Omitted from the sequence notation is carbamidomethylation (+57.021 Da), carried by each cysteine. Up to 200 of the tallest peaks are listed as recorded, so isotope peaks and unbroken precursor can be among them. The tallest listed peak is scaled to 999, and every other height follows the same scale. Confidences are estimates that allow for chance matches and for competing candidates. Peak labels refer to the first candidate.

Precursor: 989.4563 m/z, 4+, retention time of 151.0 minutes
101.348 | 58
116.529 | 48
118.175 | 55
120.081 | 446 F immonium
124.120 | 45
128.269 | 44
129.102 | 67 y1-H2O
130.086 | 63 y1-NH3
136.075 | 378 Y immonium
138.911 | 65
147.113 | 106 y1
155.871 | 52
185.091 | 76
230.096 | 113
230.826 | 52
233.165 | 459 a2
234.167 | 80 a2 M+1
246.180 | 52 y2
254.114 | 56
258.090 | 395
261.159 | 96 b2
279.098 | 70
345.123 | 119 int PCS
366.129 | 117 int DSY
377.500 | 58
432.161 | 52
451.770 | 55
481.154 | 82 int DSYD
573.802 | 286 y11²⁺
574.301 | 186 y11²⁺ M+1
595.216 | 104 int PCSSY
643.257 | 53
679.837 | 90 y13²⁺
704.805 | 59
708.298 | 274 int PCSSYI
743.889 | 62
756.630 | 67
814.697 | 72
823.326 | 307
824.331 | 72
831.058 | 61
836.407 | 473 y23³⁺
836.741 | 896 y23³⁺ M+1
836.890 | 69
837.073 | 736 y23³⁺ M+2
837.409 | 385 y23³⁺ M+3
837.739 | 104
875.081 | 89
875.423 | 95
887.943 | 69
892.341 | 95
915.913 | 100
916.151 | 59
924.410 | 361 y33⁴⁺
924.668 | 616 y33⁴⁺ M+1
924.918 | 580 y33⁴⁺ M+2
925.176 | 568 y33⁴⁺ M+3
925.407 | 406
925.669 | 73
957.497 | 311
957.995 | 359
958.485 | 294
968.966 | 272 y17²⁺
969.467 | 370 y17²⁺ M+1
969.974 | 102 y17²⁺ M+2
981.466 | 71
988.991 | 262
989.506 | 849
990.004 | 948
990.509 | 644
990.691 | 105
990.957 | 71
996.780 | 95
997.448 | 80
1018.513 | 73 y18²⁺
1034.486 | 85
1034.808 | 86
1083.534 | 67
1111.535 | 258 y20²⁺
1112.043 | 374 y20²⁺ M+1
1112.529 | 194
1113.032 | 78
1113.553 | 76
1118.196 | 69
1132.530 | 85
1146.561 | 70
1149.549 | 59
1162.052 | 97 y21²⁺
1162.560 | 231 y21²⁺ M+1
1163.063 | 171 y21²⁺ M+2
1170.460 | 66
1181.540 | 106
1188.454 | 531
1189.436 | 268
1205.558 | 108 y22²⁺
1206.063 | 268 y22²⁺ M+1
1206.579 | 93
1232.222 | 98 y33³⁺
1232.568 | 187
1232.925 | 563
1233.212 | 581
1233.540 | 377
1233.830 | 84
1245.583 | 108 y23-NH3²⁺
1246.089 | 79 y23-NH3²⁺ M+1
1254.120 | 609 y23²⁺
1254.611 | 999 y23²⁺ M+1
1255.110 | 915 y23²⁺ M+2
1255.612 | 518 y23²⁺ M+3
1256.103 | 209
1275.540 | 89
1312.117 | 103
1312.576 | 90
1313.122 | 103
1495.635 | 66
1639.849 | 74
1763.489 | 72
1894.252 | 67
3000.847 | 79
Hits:
- FLPCSSYIDSYDPSTGEVYCRVPN[Deamidated]SGKDEIEAAVK (0.90)
Elemental formula: C172H260N42O61S2
Share of listed intensity explained: 53%
Precursor neutral mass: 3953.796 Da

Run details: Species of origin: Homo sapiens. The sample: method: Q Exactive, LC-MS/MS. Peptides were generated by digestion with trypsin. How were the ions fragmented? By HCD.